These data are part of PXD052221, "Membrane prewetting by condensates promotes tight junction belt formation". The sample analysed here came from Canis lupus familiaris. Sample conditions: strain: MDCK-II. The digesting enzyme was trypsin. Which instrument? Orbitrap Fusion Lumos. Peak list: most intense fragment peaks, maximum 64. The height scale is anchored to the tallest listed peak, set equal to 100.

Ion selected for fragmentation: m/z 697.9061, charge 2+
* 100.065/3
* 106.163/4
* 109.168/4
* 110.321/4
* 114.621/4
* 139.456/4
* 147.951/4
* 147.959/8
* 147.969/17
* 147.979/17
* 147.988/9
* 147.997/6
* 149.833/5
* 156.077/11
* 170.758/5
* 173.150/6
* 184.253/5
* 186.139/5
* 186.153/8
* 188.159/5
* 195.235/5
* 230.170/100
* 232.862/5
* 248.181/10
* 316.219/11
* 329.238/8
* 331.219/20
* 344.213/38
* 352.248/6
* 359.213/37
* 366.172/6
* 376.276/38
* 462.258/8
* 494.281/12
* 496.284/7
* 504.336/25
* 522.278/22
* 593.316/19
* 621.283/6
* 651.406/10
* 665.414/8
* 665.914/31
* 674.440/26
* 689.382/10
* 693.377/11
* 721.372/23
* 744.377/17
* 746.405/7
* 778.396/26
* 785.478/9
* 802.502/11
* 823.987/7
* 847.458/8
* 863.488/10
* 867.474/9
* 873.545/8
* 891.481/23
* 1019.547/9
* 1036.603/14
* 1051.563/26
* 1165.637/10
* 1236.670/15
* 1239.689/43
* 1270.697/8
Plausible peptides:
- [+229.1629]-EYAQGIQK[+229.1629], probability 99%
Mods: a TMT 6/10/11-plex tag on the N-terminus and a TMT 6/10/11-plex tag on K8; Monoisotopic mass: 1393.7971 Da; Cleavages seen: 7 of 7; Precursor neutral mass: 1393.798 Da
Assignments:
230.170	whole tag
331.219	a1
359.213	b1
376.276	y1
494.281	a2
504.336	y2
522.278	b2
593.316	b3
674.440	y4
693.377	a4
721.372	b4
778.396	b5
785.478	y5-NH3
802.502	y5
863.488	a6
873.545	y6
891.481	b6
1019.547	b7
1036.603	y7